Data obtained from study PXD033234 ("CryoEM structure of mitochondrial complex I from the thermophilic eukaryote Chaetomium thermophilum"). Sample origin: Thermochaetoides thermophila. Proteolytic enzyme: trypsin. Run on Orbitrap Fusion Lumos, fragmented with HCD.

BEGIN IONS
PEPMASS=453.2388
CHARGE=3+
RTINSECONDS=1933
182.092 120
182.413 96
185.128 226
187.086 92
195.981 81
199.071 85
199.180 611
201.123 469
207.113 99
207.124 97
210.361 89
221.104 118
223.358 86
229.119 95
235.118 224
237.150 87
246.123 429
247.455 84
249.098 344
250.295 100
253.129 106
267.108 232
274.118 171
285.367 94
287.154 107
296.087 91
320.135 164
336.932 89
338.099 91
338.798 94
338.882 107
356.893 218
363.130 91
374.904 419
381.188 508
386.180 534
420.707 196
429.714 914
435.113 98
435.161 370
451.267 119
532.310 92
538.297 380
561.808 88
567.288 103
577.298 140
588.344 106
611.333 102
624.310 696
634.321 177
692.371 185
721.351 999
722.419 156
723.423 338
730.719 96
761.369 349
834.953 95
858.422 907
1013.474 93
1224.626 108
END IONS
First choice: IISWPHGYQTR - good
Mods: none
Share of listed intensity explained: 31%
Cleavages seen: 4 of 10
Protein match: Iron-sulfur clusters transporter ATM1, mitochondrial (CTHT_0050000, G0SBE6)
Protein's organism: Chaetomium thermophilum
Residues whose order the peaks leave open: I1-W4, Y8-R11
Fragment assignments: {"429.714": "y7++", "858.422": "y7", "624.310": "y5", "199.180": "a2", "381.188": "y6++", "761.369": "y6", "420.707": "y7-H2O++", "567.288": "y4"}